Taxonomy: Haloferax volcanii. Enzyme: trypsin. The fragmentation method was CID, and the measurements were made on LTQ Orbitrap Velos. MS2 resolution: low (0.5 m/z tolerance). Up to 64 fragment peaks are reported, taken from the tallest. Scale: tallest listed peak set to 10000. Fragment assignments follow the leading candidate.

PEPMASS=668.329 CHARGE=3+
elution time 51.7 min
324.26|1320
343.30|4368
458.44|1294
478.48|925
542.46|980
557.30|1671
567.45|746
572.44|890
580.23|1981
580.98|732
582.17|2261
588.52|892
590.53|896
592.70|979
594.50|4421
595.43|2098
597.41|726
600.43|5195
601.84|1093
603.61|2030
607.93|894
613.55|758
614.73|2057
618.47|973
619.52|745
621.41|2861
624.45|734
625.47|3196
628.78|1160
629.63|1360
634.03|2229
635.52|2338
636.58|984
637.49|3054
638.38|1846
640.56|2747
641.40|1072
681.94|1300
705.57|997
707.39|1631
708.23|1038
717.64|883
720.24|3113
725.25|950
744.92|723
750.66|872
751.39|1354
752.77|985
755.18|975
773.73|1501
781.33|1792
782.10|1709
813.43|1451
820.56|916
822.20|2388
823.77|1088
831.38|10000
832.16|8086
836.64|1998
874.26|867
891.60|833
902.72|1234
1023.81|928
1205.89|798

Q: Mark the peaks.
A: 343.30 y3+, 557.30 y10++, 614.73 y11++, 781.33 y14++, 600.43 y16+++, 773.73 b14++, 831.38 y15++ or b15++

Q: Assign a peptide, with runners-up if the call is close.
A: GFHTFDADRAAKLDDPAR (99%)